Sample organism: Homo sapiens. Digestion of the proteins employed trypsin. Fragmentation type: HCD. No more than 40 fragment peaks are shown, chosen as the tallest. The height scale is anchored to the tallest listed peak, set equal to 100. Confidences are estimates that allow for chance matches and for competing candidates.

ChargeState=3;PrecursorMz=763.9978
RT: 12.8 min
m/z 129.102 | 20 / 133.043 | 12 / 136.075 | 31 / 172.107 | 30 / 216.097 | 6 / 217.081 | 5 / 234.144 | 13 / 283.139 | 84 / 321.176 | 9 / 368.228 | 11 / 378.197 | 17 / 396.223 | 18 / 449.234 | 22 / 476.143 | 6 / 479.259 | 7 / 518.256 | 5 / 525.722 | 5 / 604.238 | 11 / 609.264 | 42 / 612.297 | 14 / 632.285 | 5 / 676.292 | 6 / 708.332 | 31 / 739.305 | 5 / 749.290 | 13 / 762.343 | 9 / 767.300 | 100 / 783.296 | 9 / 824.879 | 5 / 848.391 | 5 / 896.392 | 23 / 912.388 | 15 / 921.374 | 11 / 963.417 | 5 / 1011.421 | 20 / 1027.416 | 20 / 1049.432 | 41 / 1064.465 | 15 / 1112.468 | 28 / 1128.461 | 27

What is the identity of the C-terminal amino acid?
K, lysine.

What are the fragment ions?
234.144 [y2], 321.176 [y3], 378.197 [y4], 449.234 [y5], 609.264 [y6], 708.332 [y7], 912.388 [y9], 1027.416 [y10], 1128.461 [y11], 762.343 [y15^2], 604.238 [b5], 767.300 [b6], 921.374 [b8], 1049.432 [b9], 632.285 [b11^2], 129.102 [y1-H2O], 848.391 [y9-CH4SO], 963.417 [y10-CH4SO], 1064.465 [y11-CH4SO], 749.290 [b6-H2O], 739.305 [a6], 216.097 [internal-AGS], 217.081 [internal-TD], 283.139 [internal-PGQ], 396.223 [internal-PGQI], 476.143 [internal-C[Carbamidomethyl]EDA], 612.297 [internal-PGQITD], 133.043 [Imm-C(cam)], 136.075 [Imm-Y]

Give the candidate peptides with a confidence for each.
KC[Carbamidomethyl]EDAYPGQITDGM[Oxidation]VC[Carbamidomethyl]AGSSK (confidence 99%)

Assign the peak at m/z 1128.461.
At m/z 1128.461: y11, corresponding to the last 11 residues (TDGMVCAGSSK), charge 1+.

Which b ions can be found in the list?
b5, b6, b8, b9 and b11.

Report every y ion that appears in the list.
y2, y3, y4, y5, y6, y7, y9, y10, y11 and y15.

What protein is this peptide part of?
Kallikrein-8 (KLK8, O60259), residues 183 to 203.